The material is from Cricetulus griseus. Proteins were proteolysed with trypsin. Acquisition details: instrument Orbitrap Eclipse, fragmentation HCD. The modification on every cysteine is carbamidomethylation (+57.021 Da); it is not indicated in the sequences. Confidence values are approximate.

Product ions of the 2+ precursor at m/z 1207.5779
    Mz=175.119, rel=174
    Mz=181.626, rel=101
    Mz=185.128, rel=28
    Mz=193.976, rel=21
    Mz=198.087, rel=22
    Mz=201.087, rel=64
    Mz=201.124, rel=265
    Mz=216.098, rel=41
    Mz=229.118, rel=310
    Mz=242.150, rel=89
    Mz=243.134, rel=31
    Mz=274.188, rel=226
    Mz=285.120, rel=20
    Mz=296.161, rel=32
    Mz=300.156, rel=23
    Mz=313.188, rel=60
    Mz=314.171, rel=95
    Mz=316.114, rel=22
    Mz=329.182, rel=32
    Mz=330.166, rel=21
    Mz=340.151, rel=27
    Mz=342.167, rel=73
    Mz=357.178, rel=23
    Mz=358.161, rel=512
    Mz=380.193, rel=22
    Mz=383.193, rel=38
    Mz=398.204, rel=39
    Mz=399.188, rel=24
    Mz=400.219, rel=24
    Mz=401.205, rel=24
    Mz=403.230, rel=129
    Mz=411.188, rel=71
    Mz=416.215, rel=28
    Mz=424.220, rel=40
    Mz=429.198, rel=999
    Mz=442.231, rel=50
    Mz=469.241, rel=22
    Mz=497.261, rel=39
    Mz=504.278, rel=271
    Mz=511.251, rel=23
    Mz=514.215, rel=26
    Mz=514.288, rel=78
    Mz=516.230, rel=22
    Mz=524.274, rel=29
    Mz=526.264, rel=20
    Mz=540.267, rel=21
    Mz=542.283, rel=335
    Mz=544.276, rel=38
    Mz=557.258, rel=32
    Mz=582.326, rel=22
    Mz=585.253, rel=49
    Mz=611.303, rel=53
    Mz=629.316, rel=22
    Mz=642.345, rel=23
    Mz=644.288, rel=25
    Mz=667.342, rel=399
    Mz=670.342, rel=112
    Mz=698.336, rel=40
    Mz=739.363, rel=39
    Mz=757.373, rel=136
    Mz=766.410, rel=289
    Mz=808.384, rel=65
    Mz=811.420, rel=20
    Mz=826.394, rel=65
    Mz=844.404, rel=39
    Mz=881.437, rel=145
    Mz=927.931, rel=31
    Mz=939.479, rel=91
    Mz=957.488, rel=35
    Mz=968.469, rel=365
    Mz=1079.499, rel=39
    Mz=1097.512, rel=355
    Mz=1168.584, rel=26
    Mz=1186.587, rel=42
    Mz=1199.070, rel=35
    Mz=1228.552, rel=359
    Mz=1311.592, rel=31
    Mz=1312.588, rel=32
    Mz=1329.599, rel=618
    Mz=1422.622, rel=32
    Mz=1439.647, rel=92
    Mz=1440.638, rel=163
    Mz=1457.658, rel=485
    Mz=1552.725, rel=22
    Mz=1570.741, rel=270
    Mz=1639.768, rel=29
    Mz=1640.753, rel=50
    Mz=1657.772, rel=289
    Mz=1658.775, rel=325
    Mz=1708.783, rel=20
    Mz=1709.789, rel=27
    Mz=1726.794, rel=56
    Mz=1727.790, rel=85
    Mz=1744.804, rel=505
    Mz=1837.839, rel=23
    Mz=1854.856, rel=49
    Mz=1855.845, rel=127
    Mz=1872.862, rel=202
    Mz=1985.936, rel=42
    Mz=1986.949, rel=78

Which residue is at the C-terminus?
Arginine (R)

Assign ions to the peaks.
175.119 -> y1 +R, 274.188 -> y2 +V, 403.230 -> y3 +E, 504.278 -> y4 +T, 667.342 -> y5 +Y, 766.410 -> y6 +V, 881.437 -> y7 +D, 968.469 -> y8 +S, 1097.512 -> y9 +E, 1228.552 -> y10 +M, 1329.599 -> y11 +T, 1457.658 -> y12 +Q, 1570.741 -> y13 +L, 1657.772 -> y14 +S, 1744.804 -> y15 +S, 1872.862 -> y16 +Q, 1985.936 -> y17 +L, 229.118 -> b2 +DI, 358.161 -> b3 +E, 429.198 -> b4 +A, 542.283 -> b5 +L, 670.342 -> b6 +Q, 757.373 -> b7 +S, 844.404 -> b8 +S, 957.488 -> b9 +L, 1186.587 -> b11 +QT, 1079.499 -> y9-H2O, 1311.592 -> y11-H2O, 1439.647 -> y12-H2O, 1440.638 -> y12-NH3, 1552.725 -> y13-H2O, 1639.768 -> y14-H2O, 1640.753 -> y14-NH3, 1726.794 -> y15-H2O, 1727.790 -> y15-NH3, 1854.856 -> y16-H2O, 1855.845 -> y16-NH3, 927.931 -> y16-H2O 2+, 340.151 -> b3-H2O, 411.188 -> b4-H2O, 524.274 -> b5-H2O, 739.363 -> b7-H2O, 826.394 -> b8-H2O, 939.479 -> b9-H2O, 1168.584 -> b11-H2O, 201.124 -> a2, 330.166 -> a3, 401.205 -> a4, 514.288 -> a5, 642.345 -> a6, 1199.070 -> p-NH3 2+, 185.128 -> internal AL, 198.087 -> internal QS-H2O, 201.087 -> internal EA, 216.098 -> internal QS, 242.150 -> internal LQ, 243.134 -> internal IE, 296.161 -> internal IEA-H2O, 313.188 -> internal ALQ, 314.171 -> internal IEA, 329.182 -> internal LQS, 400.219 -> internal ALQS, 416.215 -> internal LQSS, 442.231 -> internal EALQ, 1312.588 -> y11-H2O isotope, 1658.775 -> y14 isotope, 1986.949 -> y17 isotope

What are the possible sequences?
1. DIEALQSSLQTMESDVYTEVR, very high

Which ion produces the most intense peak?
For m/z 429.198, the assignment is b4: the first 4 residues (DIEA), charge 1+.

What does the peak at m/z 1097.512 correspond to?
At m/z 1097.512 the ion is y9, which denotes the last 9 residues (ESDVYTEVR), charge 1+.